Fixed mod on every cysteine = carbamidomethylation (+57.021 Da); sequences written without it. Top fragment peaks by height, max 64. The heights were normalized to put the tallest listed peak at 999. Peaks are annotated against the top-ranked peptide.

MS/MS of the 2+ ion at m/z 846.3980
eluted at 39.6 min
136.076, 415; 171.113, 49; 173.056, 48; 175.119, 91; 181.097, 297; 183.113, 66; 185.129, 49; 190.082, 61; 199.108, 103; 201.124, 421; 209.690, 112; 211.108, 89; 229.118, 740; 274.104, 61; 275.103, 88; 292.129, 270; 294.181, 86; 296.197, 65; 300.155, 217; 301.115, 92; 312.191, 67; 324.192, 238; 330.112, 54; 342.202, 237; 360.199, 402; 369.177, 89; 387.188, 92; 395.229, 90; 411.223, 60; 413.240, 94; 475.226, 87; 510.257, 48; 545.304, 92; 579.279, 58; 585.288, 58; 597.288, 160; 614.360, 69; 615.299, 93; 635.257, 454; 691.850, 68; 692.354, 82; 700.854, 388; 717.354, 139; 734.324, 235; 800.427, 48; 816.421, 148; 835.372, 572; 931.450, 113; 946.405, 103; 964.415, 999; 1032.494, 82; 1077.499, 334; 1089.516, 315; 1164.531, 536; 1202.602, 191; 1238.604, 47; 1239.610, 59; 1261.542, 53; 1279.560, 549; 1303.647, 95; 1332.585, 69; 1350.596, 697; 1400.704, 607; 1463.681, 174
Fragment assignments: {"y1": 175.119, "y3": 360.199, "y4": 475.226, "y5": 635.257, "y6": 734.324, "y7": 835.372, "y8": 964.415, "y9": 1077.499, "y10": 1164.531, "y11": 1279.560, "y12": 1350.596, "y13": 1463.681, "b2": 229.118, "b3": 342.202, "b4": 413.240, "b6": 615.299, "y8-H2O": 946.405, "y11-H2O": 1261.542, "b2-H2O": 211.108, "b3-H2O": 324.192, "b4-H2O": 395.229, "b5-H2O": 510.257, "b6-H2O": 597.288, "a2": 201.124, "internal N[+0.9840]G": 173.056, "internal IA": 185.129, "internal ADS": 274.104, "internal IAD": 300.155, "internal N[+0.9840]GQ": 301.115, "internal IADS": 387.188}
Best match: EVIADSIETVCN[+0.9840]GQR
Estimated confidence: high
Chemical formula: C68H114N20O28S | Calculated mass: 1690.7832 Da | Error: -1.0 ppm | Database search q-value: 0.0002 | Protein match: Dihydroxy-acid dehydratase (ilvD, P74689) | Protein's organism: Synechocystis sp. | Measured neutral mass: 1690.781 Da | Order taken from the database: E1-V2, G13-Q14

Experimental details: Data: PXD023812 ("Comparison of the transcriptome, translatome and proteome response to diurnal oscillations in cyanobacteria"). This sample is of Synechocystis sp. PCC 6803 substr. GT-I origin. Conditions of this sample: strain: PCC 6803 substrain GT-I; material: cells; medium: BG-11; setting: turbidostat photobioreactor, artificial day-night light regime, 7% CO2. Enzymatic digestion was performed using trypsin. The spectra come from Q Exactive HF, and fragmentation was by HCD.